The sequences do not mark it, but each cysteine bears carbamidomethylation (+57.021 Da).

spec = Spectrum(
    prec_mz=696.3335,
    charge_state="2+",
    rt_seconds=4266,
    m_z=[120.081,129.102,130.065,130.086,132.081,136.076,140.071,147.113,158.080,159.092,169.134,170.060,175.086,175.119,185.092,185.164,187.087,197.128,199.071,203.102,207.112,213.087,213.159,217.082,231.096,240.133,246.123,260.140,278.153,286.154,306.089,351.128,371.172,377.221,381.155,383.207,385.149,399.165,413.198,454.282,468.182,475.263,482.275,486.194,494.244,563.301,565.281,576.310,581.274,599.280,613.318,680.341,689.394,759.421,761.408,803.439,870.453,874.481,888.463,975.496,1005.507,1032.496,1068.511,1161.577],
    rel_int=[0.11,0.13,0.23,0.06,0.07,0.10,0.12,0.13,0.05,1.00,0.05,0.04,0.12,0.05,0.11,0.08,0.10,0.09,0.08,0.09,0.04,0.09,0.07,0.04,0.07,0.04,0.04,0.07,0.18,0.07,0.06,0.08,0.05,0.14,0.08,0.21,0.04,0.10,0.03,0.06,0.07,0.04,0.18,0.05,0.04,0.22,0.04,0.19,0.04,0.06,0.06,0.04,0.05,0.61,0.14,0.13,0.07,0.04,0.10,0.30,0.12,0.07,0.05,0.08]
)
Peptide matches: {"ETWSEPVWVMK": "99%"}
Formula: C65H94N14O18S; Precursor mass error: -4.8 ppm; Intensity explained: 59%; Cleavages seen: 8 of 10; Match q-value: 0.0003; From protein: Xylan 1,4-beta-xylosidase (PBR_1276, D8DTM5); Observed mass: 1390.652 Da; Residues whose order the peaks leave open: E1-T2, P6-V7
Fragment assignments: [(147.11, "y1"), (278.15, "y2"), (377.22, "y3"), (563.30, "y4"), (759.42, "y6"), (888.46, "y7"), (975.50, "y8"), (1161.58, "y9"), (231.10, "b2"), (129.10, "y1-H2O"), (130.09, "y1-NH3"), (260.14, "y2-H2O"), (870.45, "y7-H2O"), (213.09, "b2-H2O"), (399.17, "b3-H2O"), (486.19, "b4-H2O"), (203.10, "a2"), (169.13, "int. PV-CO"), (197.13, "int. PV"), (199.07, "int. SE-H2O"), (217.08, "int. SE"), (286.15, "int. VW"), (383.21, "int. PVW"), (482.28, "int. PVWV"), (613.32, "int. PVWVM"), (159.09, "W immonium")]

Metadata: Species of origin: Segatella baroniae B14. The sample: strain: B14; material: cells; medium: M2-B. Proteolysis: trypsin. For these measurements the instrument was Q Exactive HF and fragmentation was done by HCD.